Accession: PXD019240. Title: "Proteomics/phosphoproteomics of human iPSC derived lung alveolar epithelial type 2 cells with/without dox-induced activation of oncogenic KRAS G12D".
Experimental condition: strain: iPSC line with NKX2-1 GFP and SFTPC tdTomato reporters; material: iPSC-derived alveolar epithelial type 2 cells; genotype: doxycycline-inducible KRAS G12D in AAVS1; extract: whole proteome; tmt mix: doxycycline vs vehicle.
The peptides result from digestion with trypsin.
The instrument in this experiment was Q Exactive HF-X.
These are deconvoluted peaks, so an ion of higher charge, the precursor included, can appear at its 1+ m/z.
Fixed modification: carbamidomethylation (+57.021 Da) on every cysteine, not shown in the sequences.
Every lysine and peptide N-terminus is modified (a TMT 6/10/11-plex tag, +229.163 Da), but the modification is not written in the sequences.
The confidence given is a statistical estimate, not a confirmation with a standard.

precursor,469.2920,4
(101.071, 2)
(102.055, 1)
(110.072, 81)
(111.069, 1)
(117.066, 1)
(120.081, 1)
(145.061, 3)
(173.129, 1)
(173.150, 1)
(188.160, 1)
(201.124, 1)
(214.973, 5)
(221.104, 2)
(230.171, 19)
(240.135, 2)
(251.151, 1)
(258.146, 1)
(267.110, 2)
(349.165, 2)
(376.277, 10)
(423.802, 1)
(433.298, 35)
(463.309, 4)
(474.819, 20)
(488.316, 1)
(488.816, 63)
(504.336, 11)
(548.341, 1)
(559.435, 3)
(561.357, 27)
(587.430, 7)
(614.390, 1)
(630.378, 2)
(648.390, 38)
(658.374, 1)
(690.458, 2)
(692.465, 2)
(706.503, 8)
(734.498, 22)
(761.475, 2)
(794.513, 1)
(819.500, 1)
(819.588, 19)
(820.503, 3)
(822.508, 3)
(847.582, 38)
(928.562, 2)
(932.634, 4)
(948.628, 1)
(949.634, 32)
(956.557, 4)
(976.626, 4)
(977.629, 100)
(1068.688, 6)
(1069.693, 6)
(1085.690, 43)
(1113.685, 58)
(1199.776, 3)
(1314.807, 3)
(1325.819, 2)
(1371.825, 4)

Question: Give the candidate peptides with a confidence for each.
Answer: KFLEHLSGAGK - very strong

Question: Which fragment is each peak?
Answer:
- 102.055: immonium E
- 110.072: immonium H
- 117.066: internal-SG-CO
- 120.081: immonium F
- 145.061: internal-SG
- 173.129: internal-LS-CO
- 201.124: internal-LS
- 230.171: cleaved tag
- 240.135: internal-LSG-H2O
- 251.151: internal-HL
- 258.146: internal-LSG
- 267.110: internal-EH
- 376.277: y1+
- 433.298: y2+
- 488.816: b4++
- 504.336: y3+
- 548.341: b5-H2O++
- 559.435: a1+
- 561.357: y4+
- 587.430: b1+
- 630.378: y5-H2O+
- 648.390: y5+
- 706.503: a2+
- 734.498: b2+
- 761.475: y6+
- 819.588: a3+
- 847.582: b3+
- 948.628: a4+
- 976.626: b4+
- 1085.690: a5+
- 1113.685: b5+

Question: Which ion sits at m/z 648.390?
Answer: The ion observed at m/z 648.390 is y5+. It represents the last 5 residues (SGAGK), charge 1+.

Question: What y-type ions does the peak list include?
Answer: y1, y2, y3, y4, y5 and y6.

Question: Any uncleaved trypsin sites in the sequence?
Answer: After K1; 1 in total.